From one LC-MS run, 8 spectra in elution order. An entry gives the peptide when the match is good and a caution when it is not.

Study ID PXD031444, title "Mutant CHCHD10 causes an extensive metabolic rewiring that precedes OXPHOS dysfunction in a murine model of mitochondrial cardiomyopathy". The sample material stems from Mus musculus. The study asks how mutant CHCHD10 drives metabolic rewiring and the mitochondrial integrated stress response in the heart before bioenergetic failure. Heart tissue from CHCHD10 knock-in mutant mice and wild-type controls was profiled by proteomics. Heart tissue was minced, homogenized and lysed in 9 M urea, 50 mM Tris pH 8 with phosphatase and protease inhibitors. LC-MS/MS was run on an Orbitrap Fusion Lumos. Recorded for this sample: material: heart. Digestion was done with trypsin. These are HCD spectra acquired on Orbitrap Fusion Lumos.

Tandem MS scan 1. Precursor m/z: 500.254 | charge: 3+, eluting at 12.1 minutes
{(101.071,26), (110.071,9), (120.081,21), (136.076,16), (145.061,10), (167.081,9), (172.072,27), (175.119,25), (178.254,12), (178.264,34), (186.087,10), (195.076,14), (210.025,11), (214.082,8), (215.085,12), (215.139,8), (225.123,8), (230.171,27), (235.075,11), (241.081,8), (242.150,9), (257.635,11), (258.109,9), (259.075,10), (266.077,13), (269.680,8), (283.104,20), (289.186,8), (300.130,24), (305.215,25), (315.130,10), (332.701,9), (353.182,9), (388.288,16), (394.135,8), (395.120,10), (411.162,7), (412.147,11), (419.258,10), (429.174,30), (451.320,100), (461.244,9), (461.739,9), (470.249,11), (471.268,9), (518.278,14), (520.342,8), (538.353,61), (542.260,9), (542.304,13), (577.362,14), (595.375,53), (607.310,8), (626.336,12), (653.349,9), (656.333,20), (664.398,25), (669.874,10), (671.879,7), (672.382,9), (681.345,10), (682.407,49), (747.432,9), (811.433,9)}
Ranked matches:
1. NGQEIQM(ox)SGSK(tmtpro)	0.99
Chemical formula: C54[13C]7H104N16[15N]2O23S
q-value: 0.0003
Protein match: Myosin-binding protein C, cardiac-type (Mybpc3, O70468)
Residues: 395-405
Measured neutral mass: 1497.740 Da
Peak labels: immonium Q (101.071), internal SG (145.061), b2 (172.072), internal GQ (186.087), internal M(ox)S (235.075), internal IQ (242.150), internal QE (258.109), y2++ (269.680), b3-NH3 (283.104), y3-H2O++ (289.186), b3 (300.130), whole tag (305.215), internal GQE (315.130), y4-H2O++ (332.701), b4-H2O (411.162), b4-NH3 (412.147), b4 (429.174), y1 (451.320), y6-H2O++ (470.249), y2-H2O (520.342), y2 (538.353), b5 (542.260), y3-H2O (577.362), y3 (595.375), y4-H2O (664.398), y4 (682.407), y5-H2O (811.433)

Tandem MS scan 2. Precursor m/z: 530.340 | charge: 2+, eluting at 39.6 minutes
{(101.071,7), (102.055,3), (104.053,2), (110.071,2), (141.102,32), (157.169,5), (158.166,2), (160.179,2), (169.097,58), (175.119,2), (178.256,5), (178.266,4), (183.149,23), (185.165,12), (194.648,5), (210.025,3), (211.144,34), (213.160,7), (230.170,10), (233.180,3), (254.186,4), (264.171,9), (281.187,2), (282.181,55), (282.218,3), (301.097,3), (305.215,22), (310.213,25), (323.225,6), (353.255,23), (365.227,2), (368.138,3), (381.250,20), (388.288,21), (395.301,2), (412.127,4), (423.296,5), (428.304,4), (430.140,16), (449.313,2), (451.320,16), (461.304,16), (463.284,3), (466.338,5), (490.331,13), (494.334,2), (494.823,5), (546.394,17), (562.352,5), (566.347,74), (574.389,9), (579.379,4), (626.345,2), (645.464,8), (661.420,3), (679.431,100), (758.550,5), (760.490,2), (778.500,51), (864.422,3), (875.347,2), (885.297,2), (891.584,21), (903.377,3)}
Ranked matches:
1. APLVLK(tmtpro)D	0.98
Chemical formula: C43[13C]7H87N9[15N]2O13
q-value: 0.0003
Protein match: Parkinson disease protein 7 homolog (Park7, Q99LX0)
Residues: 183-189
Measured neutral mass: 1058.665 Da
Peak labels: a2 (141.102), b2 (169.097), internal PL-CO (183.149), internal LV-CO (185.165), internal PL (211.144), internal LV (213.160), a3 (254.186), b3-H2O (264.171), b3 (282.181), whole tag (305.215), internal PLV (310.213), a4 (353.255), b4 (381.250), internal PLVL (423.296), a5 (466.338), b5 (494.334), y6++ (494.823), internal LK(tmtpro) (546.394), y2 (566.347), internal VLK(tmtpro) (645.464), y3-H2O (661.420), y3 (679.431), internal LVLK(tmtpro) (758.550), y4-H2O (760.490), y4 (778.500), y5 (891.584)

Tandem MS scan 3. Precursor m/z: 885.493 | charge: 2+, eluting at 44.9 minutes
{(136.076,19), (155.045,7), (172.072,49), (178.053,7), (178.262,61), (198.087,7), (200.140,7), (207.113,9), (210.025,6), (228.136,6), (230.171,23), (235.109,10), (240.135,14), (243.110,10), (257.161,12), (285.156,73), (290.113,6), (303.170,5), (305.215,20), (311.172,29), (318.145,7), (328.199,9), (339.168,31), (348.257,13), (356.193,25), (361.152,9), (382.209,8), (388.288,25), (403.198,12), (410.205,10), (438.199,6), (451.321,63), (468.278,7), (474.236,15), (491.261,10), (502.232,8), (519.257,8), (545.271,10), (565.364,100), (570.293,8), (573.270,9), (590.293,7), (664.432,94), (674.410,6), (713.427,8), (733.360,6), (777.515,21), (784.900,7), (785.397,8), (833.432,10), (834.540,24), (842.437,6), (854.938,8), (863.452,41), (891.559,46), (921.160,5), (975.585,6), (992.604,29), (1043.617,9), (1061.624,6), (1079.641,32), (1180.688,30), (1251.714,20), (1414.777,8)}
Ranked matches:
1. GNLAYATSTGGIVNK(tmtpro)	0.99
Chemical formula: C71[13C]7H129N19[15N]2O25
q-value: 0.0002
Protein match: Isoaspartyl peptidase/L-asparaginase (Asrgl1, Q8C0M9)
Residues: 195-209
Measured neutral mass: 1768.971 Da
Peak labels: immonium Y (136.076), b2-NH3 (155.045), b2 (172.072), internal NL-CO (200.140), internal AY-CO (207.113), internal NL (228.136), internal AY (235.109), a3 (257.161), b3 (285.156), whole tag (305.215), a4 (328.199), b4-NH3 (339.168), b4 (356.193), y1 (451.321), a5 (491.261), b5-NH3 (502.232), b5 (519.257), y2 (565.364), b6-NH3 (573.270), b6 (590.293), y3 (664.432), y4 (777.515), y5 (834.540), y6 (891.559), y7-NH3 (975.585), y7 (992.604), y8-H2O (1061.624), y8 (1079.641), y9 (1180.688), y10 (1251.714), y11 (1414.777)

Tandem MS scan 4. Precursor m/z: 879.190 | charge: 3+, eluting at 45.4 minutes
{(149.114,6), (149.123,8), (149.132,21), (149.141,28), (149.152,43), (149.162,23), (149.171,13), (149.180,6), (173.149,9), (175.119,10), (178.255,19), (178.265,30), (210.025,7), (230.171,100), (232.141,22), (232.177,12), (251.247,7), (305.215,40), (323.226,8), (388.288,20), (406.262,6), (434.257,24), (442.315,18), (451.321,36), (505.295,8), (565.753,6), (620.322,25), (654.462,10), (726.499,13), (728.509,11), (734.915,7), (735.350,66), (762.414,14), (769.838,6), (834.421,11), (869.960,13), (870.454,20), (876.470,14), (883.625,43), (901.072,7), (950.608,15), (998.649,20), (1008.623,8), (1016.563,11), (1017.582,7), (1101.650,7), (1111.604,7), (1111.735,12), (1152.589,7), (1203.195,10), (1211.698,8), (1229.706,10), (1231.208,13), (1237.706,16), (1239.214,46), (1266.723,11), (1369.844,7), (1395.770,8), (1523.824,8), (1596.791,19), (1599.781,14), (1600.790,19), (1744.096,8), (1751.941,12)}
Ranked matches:
1. (tmtpro)-EADDVK(tmtpro)EQIDK(tmtpro)K(tmtpro) selected as M+1	0.99
Chemical formula: C91[13C]28H200N20[15N]8O36
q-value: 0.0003
Protein match: Spectrin alpha chain, erythrocytic 1 (Spta1, P08032)
Residues: 1189-1200
Measured neutral mass: 2634.548 Da (M+1 peak)
Peak labels: whole tag (305.215), a1 (406.262), b1 (434.257), y2++ (442.315), y1 (451.321), b2 (505.295), b3 (620.322), b4 (735.350), b8++ (762.414), b5 (834.421), b10++ (876.470), y2 (883.625), y7++ (901.072), y8++ (950.608), y3 (998.649), y4 (1111.735), b6 (1266.723), b7 (1395.770), b8 (1523.824), b10 (1751.941)

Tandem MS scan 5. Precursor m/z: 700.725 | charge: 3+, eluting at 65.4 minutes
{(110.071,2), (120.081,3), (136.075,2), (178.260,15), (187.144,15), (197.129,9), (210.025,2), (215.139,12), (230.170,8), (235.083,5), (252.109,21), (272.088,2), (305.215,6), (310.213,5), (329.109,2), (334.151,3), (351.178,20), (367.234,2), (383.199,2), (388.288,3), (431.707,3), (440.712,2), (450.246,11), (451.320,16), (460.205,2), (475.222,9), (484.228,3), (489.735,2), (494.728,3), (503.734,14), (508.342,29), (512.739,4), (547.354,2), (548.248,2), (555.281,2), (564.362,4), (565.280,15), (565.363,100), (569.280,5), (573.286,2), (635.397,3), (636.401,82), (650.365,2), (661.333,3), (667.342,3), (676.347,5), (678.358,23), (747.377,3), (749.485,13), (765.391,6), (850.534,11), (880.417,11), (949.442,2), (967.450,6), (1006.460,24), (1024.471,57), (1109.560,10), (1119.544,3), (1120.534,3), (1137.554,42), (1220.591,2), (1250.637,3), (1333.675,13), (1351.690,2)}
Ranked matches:
1. NHVVDISDSGLITIAGGK(tmtpro)	0.99
Chemical formula: C85[13C]7H155N23[15N]2O30
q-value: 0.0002
Protein match: Glycerol-3-phosphate dehydrogenase, mitochondrial (Gpd2, Q64521)
Residues: 419-436
Measured neutral mass: 2099.153 Da
Peak labels: immonium H (110.071), internal IT-CO (187.144), internal IT-H2O (197.129), internal IT (215.139), b2-NH3 (235.083), b2 (252.109), whole tag (305.215), b3-NH3 (334.151), b3 (351.178), b7++ (383.199), b8-H2O++ (431.707), b8++ (440.712), b4 (450.246), y1 (451.320), b9-H2O++ (475.222), b9++ (484.228), b10-H2O++ (503.734), y2 (508.342), b10++ (512.739), y3-H2O (547.354), b5-NH3 (548.248), y3 (565.363), b11++ (569.280), y4 (636.401), a6 (650.365), b6-NH3 (661.333), b13-H2O++ (667.342), b13++ (676.347), b6 (678.358), b7-H2O (747.377), y5 (749.485), b7 (765.391), y6 (850.534), b8 (880.417), b9-H2O (949.442), b9 (967.450), b10-H2O (1006.460), b10 (1024.471), a11 (1109.560), b11-H2O (1119.544), b11-NH3 (1120.534), b11 (1137.554), b12 (1250.637), b13-H2O (1333.675), b13 (1351.690)

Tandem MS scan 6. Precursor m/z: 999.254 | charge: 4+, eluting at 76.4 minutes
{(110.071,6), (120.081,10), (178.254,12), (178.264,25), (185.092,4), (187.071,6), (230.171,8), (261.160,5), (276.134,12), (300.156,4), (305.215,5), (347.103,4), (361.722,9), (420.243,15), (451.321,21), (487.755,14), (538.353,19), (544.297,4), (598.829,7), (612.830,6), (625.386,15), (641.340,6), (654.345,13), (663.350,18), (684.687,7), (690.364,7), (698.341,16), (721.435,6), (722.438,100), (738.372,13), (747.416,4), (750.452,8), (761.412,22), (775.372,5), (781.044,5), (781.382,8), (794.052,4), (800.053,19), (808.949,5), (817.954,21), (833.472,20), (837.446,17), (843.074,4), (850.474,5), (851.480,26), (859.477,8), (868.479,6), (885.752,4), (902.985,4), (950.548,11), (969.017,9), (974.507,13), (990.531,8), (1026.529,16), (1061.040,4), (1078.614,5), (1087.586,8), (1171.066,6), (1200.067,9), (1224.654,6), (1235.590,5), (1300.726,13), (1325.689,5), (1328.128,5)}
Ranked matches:
1. (tmtpro)-DNGFVHIHTPVLTSNDC(cam)EGAGELFQVEPSSK(tmtpro) selected as M+1	0.95
Chemical formula: C162[13C]14H272N42[15N]4O57S
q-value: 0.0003
Protein match: Asparaginyl-tRNA synthetase (Nars2, Q8BGV0)
Residues: 172-202
Measured neutral mass: 3992.987 Da (M+1 peak)
Peak labels: immonium H (110.071), immonium F (120.081), internal PS (185.092), internal EG (187.071), internal LF (261.160), internal FQ (276.134), internal GEL (300.156), whole tag (305.215), internal C(cam)EG (347.103), y4++ (361.722), b1 (420.243), y1 (451.321), b6++ (487.755), y2 (538.353), b7++ (544.297), b8++ (612.830), y3 (625.386), b9-H2O++ (654.345), b9++ (663.350), b16+++ (684.687), y4 (722.438), b4 (738.372), b11++ (761.412), b18+++ (781.044), b18+++ isotope (781.382), b19+++ (800.053), b12-H2O++ (808.949), b12++ (817.954), y5-H2O (833.472), b5 (837.446), y5 (851.480), b13-H2O++ (859.477), b13++ (868.479), b22+++ (885.752), b14-H2O++ (902.985), y6 (950.548), b15++ (969.017), b6 (974.507), b16++ (1026.529), y7 (1078.614), b7 (1087.586), b18++ (1171.066), b8 (1224.654), b9 (1325.689), b22++ (1328.128)

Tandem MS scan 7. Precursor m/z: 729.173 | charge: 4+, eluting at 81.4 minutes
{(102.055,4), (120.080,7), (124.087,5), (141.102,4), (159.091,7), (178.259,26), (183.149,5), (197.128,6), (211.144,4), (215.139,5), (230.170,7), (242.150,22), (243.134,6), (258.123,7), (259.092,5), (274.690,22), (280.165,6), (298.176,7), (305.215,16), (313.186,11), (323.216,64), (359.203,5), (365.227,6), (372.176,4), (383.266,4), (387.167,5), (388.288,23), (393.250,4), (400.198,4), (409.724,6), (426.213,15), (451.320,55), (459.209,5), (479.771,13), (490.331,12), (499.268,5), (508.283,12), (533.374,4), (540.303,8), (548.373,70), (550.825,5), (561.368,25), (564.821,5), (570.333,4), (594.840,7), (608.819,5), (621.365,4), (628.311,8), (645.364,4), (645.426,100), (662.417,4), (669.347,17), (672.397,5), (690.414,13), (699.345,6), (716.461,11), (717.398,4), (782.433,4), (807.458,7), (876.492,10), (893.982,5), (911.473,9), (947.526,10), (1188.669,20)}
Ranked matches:
1. AAVAWEAGK(tmtpro)PLSIEEIEVAPPK(tmtpro)	0.90
Chemical formula: C122[13C]14H219N27[15N]4O38
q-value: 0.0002
Protein match: Alcohol dehydrogenase class-3 (Adh5, P28474)
Residues: 10-31
Measured neutral mass: 2912.663 Da
Peak labels: immonium E (102.055), immonium W (159.091), internal PL-CO (183.149), internal PL (211.144), internal IE-CO (215.139), b3 (242.150), internal IE (243.134), internal AW (258.123), internal EE (259.092), y2++ (274.690), internal PLS-H2O (280.165), internal PLS (298.176), whole tag (305.215), b4 (313.186), y3++ (323.216), internal IEE (372.176), internal AWE (387.167), y1 (451.320), internal SIEE (459.209), internal GK(tmtpro) (490.331), b5 (499.268), internal PLSIE (540.303), y2 (548.373), internal AGK(tmtpro) (561.368), b9++ (594.840), b6 (628.311), y3 (645.426), internal PLSIEE (669.347), internal EAGK(tmtpro) (690.414), b7 (699.345), y4 (716.461), b9 (1188.669)

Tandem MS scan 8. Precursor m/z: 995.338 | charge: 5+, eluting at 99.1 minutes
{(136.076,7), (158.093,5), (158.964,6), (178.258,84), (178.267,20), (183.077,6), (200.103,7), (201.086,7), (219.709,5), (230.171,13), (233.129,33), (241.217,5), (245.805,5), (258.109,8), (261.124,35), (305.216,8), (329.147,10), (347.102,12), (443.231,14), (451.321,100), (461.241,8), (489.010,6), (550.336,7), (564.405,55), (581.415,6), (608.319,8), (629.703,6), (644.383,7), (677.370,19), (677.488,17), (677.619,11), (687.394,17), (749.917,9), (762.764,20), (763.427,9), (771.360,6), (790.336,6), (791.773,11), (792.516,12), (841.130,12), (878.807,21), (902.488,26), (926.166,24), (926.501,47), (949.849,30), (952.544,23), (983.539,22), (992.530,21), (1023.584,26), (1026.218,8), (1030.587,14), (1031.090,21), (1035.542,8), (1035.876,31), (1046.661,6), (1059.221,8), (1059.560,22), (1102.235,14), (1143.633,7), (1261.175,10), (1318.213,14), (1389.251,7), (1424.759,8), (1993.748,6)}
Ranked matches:
1. (tmtpro)-TSDSK(tmtpro)EEIK(tmtpro)EPESFN(deam)AAAQEAEAPYISIAC(cam)DLIK(tmtpro)	0.65
2. (tmtpro)-TSDSK(tmtpro)EEIK(tmtpro)EPESFNAAAQEAEAPYISIAC(cam)DLIK(tmtpro) selected as M+1	0.10
3. anything else	0.25
The 1 Da shift has two readings: isotope or deamidation.
Measured neutral mass: 4971.654 Da
Peak labels for the first candidate: immonium Y (136.076), internal EA-H2O (183.077), internal AQ (200.103), internal EA (201.086), internal PY-CO (233.129), internal QE (258.109), internal PY (261.124), whole tag (305.216), internal AQE (329.147), internal AC(cam)D (347.102), y1 (451.321), internal PYIS (461.241), y2 (564.405), b3 (608.319), b9+++ (644.383), y3 (677.488), b10+++ (687.394), b8++ (749.917), b12+++ (762.764), b13+++ (791.773), y4 (792.516), b17+++ (926.501), y5 (952.544), y6 (1023.584), b10++ (1030.587), b10++ isotope (1031.090), b20+++ (1035.876), b21+++ (1059.560), b12++ (1143.633), b15++ (1318.213), b17++ (1389.251), b18++ (1424.759)